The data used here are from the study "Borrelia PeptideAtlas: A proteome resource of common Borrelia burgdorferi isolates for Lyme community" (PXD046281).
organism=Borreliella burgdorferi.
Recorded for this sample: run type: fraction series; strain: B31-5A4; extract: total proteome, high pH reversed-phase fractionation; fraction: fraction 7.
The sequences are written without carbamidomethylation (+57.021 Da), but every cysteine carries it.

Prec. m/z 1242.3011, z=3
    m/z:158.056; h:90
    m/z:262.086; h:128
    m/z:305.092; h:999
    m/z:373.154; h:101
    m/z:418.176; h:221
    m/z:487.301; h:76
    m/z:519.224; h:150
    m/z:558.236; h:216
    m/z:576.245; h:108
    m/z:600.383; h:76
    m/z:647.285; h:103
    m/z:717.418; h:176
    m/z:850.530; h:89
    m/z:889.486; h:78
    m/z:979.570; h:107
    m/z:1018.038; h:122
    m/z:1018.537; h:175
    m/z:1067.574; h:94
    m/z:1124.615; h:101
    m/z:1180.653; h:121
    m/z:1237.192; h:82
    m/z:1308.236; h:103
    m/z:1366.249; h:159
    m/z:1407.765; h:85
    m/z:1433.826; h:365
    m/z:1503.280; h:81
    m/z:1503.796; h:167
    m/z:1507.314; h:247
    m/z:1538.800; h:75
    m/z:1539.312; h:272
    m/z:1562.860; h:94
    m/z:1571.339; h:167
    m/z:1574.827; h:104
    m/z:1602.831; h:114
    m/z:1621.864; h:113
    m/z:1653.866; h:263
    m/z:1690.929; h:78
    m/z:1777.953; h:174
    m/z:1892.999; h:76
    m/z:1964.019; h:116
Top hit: none found